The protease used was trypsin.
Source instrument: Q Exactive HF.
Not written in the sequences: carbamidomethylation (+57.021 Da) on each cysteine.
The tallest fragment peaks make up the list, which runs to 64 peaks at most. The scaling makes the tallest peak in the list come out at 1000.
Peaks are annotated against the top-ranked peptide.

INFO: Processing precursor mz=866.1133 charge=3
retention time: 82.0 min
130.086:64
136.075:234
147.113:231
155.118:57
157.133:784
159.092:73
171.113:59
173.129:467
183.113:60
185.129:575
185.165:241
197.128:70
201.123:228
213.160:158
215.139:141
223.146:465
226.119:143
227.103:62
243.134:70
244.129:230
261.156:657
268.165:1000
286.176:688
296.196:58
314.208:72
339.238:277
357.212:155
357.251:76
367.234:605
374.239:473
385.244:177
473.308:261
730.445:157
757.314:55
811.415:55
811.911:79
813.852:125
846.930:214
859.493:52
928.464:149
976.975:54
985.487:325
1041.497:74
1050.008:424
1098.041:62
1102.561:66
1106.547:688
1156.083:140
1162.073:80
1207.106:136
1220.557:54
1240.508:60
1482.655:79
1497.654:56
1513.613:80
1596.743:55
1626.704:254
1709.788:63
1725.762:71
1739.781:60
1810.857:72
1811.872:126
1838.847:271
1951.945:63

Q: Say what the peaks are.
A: {"130.086": "y1-17", "136.075": "Imm-Y", "147.113": "y1", "157.133": "a2", "171.113": "internal-GL", "173.129": "internal-TV-28", "183.113": "internal-TV-18", "185.129": "b2", "185.165": "internal-VI-28", "197.128": "internal-LT-18", "201.123": "internal-TV", "213.160": "internal-VI", "215.139": "internal-LT", "243.134": "internal-IE", "244.129": "y2-17", "261.156": "y2", "268.165": "b3-18", "286.176": "b3", "296.196": "internal-LTV-18", "314.208": "internal-LTV", "357.212": "y3-17", "357.251": "a4", "367.234": "b4-18", "374.239": "y3", "385.244": "b4", "473.308": "y4", "730.445": "y7", "811.415": "y14^2", "811.911": "y14^2 iso1", "846.930": "y15^2", "859.493": "y8", "928.464": "y16^2", "976.975": "y17-17^2", "985.487": "y17^2", "1041.497": "y18-17^2", "1050.008": "y18^2", "1098.041": "y19-17^2", "1106.547": "y19^2", "1156.083": "y20^2", "1951.945": "y17-18"}

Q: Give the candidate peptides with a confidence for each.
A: ALTVIENYANAREEYESGLVLNK [0.99]

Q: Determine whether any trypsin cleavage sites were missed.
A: 1 left uncut: after R12.

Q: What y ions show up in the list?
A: y1, y2, y3, y4, y7, y8, y14, y15, y16, y17, y18, y19 and y20.

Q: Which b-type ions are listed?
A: b2, b3 and b4.

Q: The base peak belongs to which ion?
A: At m/z 268.165: b3-18, corresponding to the first 3 residues (ALT), charge 1+ after loss of water.